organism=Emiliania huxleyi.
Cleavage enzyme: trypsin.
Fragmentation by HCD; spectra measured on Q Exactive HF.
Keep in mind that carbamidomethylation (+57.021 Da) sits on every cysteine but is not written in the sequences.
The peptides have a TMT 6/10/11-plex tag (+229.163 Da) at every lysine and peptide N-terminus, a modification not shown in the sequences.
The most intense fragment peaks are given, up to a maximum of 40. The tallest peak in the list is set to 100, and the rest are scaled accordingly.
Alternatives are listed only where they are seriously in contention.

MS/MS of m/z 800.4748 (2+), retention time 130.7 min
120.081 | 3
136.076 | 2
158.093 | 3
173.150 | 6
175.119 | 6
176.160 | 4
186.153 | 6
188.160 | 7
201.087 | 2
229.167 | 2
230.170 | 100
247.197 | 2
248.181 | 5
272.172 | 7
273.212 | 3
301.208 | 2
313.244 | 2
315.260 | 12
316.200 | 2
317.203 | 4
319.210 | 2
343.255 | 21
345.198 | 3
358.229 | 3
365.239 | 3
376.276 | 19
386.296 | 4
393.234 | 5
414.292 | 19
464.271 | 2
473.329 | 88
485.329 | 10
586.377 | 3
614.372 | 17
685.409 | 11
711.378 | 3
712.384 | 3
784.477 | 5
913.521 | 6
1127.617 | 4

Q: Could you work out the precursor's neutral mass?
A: Result 1598.935 Da; calc: (m/z − 1.00728) × 2.

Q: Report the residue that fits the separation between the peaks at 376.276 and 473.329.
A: The gap equals 97.053 and corresponds to proline (P), which has a residue mass of 97.053.

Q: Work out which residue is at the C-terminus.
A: Lysine, K.

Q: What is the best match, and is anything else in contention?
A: LAAEAVEVDPK
Assignment confidence: very high, 99%

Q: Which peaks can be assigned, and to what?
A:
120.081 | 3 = unknown
136.076 | 2 = unknown
158.093 | 3 = unknown
173.150 | 6 = unknown
175.119 | 6 = unknown
176.160 | 4 = unknown
186.153 | 6 = unknown
188.160 | 7 = unknown
201.087 | 2 = AE internal
229.167 | 2 = unknown
230.170 | 100 = cleaved tag
247.197 | 2 = unknown
248.181 | 5 = unknown
272.172 | 7 = unknown
273.212 | 3 = unknown
301.208 | 2 = unknown
313.244 | 2 = unknown
315.260 | 12 = a1+
316.200 | 2 = unknown
317.203 | 4 = unknown
319.210 | 2 = unknown
343.255 | 21 = b1+
345.198 | 3 = unknown
358.229 | 3 = unknown
365.239 | 3 = unknown
376.276 | 19 = y1+
386.296 | 4 = a2+
393.234 | 5 = unknown
414.292 | 19 = b2+
464.271 | 2 = unknown
473.329 | 88 = y2+
485.329 | 10 = b3+
586.377 | 3 = a4+
614.372 | 17 = b4+
685.409 | 11 = b5+
711.378 | 3 = unknown
712.384 | 3 = unknown
784.477 | 5 = b6+
913.521 | 6 = b7+
1127.617 | 4 = b9+

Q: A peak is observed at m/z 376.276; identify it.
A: m/z 376.276 = y1+; the last residue (K), charge 1+.

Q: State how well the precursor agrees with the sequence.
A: The theoretical m/z is 800.4715, which gives an error of +4.1 ppm.

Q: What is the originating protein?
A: Plastid lipid-associated protein/fibrillin conserved domain-containing protein (EHUX00137_LOCUS30587, A0A7S3T1E2), residues 263 to 273.